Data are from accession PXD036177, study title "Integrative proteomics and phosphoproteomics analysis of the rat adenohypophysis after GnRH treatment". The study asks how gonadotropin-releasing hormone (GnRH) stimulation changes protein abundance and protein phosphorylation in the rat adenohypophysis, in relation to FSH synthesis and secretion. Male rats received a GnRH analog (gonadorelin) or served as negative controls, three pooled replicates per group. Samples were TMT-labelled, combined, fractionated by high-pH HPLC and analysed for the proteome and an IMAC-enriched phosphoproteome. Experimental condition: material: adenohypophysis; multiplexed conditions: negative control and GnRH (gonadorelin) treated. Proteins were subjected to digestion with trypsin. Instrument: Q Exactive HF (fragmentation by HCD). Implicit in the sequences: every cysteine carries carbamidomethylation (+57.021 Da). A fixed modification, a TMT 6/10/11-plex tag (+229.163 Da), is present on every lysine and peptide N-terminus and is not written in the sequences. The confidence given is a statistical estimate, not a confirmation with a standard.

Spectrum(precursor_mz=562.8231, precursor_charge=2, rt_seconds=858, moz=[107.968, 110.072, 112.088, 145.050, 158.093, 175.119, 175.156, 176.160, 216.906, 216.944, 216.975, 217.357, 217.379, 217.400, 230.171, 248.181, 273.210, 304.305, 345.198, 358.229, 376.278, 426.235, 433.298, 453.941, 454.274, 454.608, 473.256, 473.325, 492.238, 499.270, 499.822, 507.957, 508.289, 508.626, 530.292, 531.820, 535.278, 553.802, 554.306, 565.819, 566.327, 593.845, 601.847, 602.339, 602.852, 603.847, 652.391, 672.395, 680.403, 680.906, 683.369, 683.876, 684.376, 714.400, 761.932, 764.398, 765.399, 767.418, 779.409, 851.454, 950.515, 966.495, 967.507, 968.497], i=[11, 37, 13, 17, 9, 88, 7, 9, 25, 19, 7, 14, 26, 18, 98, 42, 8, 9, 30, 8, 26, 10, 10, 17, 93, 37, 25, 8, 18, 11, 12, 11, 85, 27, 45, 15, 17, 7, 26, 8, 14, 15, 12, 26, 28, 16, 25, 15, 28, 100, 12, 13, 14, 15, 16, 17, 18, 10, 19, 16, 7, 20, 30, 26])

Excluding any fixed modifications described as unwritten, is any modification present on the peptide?
The answer is no.

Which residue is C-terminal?
R, arginine.

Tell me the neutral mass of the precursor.
By the relation M = (m/z − 1.00728) × 2, M is 1123.632 Da.

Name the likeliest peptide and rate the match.
QDALGHVR
Confidence: high

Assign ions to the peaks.
175.12: y1 | 652.39: y6 | 767.42: y7 | 358.23: b1 | 473.26: b2 | 714.40: b5 | 851.45: b6 | 426.24: b6++ | 158.09: y1-NH3 | 554.31: p-NH3++ | 110.07: Imm-H | 112.09: Imm-R-NH3 | 230.17: intact tag

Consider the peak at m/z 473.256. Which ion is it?
The ion b2 gives the peak at m/z 473.256; it corresponds to the first 2 residues (QD), charge 1+.

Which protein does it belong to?
1-acylglycerol-3-phosphate O-acyltransferase 5 (Agpat5, A0ABK0M2Y8), residues 109 to 116.